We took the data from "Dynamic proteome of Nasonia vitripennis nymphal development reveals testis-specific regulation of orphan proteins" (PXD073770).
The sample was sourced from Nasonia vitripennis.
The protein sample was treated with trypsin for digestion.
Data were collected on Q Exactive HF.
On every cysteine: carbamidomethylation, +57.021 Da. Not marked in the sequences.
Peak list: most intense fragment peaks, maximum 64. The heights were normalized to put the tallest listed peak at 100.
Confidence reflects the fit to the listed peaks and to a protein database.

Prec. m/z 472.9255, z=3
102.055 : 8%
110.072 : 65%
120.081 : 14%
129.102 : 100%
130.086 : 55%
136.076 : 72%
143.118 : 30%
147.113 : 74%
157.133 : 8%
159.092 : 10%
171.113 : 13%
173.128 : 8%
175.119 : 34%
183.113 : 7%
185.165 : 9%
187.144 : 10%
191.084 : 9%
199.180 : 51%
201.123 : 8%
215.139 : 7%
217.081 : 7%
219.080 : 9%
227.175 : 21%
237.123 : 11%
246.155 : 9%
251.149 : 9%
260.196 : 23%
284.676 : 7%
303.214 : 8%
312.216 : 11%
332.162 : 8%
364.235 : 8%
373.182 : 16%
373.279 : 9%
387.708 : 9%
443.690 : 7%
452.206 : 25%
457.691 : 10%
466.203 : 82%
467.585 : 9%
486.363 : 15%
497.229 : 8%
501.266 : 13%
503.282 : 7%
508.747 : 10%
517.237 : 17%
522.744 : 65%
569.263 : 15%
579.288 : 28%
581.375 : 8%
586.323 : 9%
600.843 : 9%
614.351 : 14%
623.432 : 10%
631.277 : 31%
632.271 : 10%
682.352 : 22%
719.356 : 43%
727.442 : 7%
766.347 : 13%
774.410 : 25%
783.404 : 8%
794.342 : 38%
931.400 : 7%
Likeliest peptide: RTDSGNYHLLLK
Assignment confidence: firm
Other possibilities: none found
Modifications: none
Chemical formula: C62H101N19O19
Mass error: +1.8 ppm
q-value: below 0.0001
Order not shown by the fragments: R1-D3, S4-G5
Explained peaks: 110.072 is immonium H; 129.102 is y1-H2O; 130.086 is y1-NH3; 136.076 is immonium Y; 147.113 is y1; 187.144 is y3++; 199.180 is internal LL-CO; 217.081 is internal TD; 227.175 is internal LL; 251.149 is internal HL; 260.196 is y2; 312.216 is y5++; 364.235 is internal HLL; 373.182 is b3; 373.279 is y3; 457.691 is b8-NH3++; 466.203 is b8++; 486.363 is y4; 517.237 is b5; 522.744 is b9++; 579.288 is b10++; 631.277 is b6; 766.347 is a7; 794.342 is b7; 931.400 is b8